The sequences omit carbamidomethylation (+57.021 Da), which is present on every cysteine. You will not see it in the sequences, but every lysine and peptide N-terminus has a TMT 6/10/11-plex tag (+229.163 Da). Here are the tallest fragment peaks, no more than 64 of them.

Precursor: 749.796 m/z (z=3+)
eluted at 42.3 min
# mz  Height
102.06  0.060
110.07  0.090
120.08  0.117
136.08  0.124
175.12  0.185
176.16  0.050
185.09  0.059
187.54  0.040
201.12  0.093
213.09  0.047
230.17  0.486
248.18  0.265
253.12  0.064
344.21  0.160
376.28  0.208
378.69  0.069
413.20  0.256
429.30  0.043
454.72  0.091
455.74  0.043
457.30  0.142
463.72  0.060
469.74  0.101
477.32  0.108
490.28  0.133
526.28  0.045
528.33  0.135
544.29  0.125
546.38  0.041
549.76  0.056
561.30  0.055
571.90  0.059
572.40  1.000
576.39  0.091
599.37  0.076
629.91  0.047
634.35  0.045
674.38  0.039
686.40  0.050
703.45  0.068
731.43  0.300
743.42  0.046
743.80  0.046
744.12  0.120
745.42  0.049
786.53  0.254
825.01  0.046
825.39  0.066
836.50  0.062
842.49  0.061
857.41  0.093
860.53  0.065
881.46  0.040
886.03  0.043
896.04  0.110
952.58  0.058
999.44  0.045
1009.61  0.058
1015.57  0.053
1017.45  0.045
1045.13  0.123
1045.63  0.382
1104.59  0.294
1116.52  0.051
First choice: NLAASGVFDKPIVTK (99%)
PTMs: only the fixed ones | Calculated monoisotopic mass: 2246.3607 Da | Intensity explained: 57% | Cleavages seen: 13 of 14 | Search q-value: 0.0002 | From protein: Multifunctional fusion protein (msrB, A0ABX6NI73) | Precursor neutral mass: 2246.366 Da | Order not fixed by the main ion series: P11-I12
Annotation: {"120.08": "Imm-F", "201.12": "int. VT", "230.17": "cleaved tag", "344.21": "b1", "376.28": "y1", "429.30": "a2", "457.30": "b2", "477.32": "y2", "528.33": "b3", "572.40": "y6²⁺", "576.39": "y3", "599.37": "b4", "629.91": "y7²⁺", "686.40": "b5", "703.45": "y8²⁺", "731.43": "b10²⁺", "743.42": "b6", "743.80": "parent-H2O³⁺", "744.12": "parent-NH3³⁺", "786.53": "y5", "825.01": "y11²⁺", "836.50": "b12²⁺", "842.49": "b7", "860.53": "y12²⁺", "886.03": "b13²⁺", "896.04": "y13²⁺", "952.58": "y14²⁺", "1104.59": "b9"}

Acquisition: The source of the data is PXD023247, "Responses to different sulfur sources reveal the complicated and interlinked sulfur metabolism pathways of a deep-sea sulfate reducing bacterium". The sample is from Oceanidesulfovibrio marinus. The protease used was trypsin. Acquired on Q Exactive Plus with HCD.